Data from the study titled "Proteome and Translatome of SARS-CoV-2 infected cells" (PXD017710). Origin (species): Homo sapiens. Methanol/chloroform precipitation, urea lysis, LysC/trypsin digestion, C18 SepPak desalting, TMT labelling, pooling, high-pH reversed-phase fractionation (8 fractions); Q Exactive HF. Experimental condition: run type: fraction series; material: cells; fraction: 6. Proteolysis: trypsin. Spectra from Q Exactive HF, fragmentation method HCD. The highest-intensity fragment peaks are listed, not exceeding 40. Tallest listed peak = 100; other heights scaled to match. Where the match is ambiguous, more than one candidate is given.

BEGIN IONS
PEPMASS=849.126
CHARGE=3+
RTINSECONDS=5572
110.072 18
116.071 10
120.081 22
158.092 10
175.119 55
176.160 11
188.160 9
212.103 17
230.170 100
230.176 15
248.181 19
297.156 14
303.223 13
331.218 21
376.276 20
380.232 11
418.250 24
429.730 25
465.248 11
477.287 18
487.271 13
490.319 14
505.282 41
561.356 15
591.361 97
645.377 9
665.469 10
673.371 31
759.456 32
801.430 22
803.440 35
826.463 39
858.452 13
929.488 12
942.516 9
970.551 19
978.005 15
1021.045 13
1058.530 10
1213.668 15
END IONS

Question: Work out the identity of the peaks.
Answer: imm. F at 120.081 | y1-NH3 at 158.092 | y1 at 175.119 | tag ion at 230.170 | int PAQ at 297.156 | a1 at 303.223 | b1 at 331.218 | b2 at 418.250 | a3 at 477.287 | b3-H2O at 487.271 | b3 at 505.282 | y5 at 591.361 | a5 at 645.377 | b5 at 673.371 | b6 at 801.430 | y7 at 803.440 | b7 at 858.452 | b8 at 929.488 | y8-NH3 at 942.516 | b18 2+ at 978.005 | y20 2+ at 1021.045 | b9 at 1058.530 | y11-NH3 at 1213.668

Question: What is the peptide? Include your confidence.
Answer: (tmt)-TSSPAQGAEASVSALRPDLGFVR
Certainty: firm, 99%
Competing matches: none close

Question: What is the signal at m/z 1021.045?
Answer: m/z 1021.045 = y20 2+; the last 20 residues (PAQGAEASVSALRPDLGFVR), charge 2+.

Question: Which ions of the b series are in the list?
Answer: b1, b2, b3, b5, b6, b7, b8, b9 and b18.